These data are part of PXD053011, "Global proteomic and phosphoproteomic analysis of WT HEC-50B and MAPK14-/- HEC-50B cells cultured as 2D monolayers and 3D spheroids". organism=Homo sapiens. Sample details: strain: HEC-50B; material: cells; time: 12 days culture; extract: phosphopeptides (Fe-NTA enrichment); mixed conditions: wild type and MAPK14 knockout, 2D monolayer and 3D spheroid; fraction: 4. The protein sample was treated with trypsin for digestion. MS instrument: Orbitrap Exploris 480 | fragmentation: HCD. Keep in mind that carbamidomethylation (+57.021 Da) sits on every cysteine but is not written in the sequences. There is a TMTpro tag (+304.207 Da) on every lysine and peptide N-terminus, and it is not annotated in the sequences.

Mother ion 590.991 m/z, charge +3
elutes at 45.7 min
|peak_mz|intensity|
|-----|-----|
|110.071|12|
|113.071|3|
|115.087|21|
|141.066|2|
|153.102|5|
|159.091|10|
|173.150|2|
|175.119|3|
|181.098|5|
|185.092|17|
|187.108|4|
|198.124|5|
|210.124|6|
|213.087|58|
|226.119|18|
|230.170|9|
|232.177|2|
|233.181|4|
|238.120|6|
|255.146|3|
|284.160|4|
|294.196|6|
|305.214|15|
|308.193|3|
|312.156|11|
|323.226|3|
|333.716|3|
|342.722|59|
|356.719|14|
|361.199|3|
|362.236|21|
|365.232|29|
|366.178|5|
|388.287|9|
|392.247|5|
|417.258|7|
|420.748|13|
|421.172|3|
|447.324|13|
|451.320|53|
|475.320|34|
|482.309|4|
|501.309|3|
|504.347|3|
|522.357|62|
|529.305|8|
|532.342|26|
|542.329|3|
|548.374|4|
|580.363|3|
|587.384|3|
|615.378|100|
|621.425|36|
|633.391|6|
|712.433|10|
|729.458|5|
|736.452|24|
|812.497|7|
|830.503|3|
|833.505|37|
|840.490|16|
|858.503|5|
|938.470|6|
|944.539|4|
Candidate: GIGT[Phospho]PQPDVAK
Est. probability: 99%
Mods: phosphorylation on T4
Formula: C63[13C]14H130N15[15N]4O25P
Calculated monoisotopic mass: 1769.9574 Da
Bond coverage: 8 of 10
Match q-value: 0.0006
From protein: Zinc fingers and homeoboxes protein 2 (ZHX2, Q9Y6X8)
Position in protein: 34-44
Measured neutral mass: 1769.951 Da
Fragment assignments: 451.320 [y1] | 522.357 [y2] | 621.425 [y3] | 736.452 [y4] | 833.505 [y5] | 417.258 [y5^2] | 362.236 [b1] | 475.320 [b2] | 532.342 [b3] | 938.470 [b6] | 944.539 [y6-17] | 615.378 [b4-98] | 712.433 [b5-98] | 840.490 [b6-98] | 447.324 [a2] | 504.347 [a3] | 185.092 [internal-PD-28] | 198.124 [internal-PQ-28] | 213.087 [internal-PD] | 226.119 [internal-PQ] | 312.156 [internal-PDV] | 305.214 [tag ion]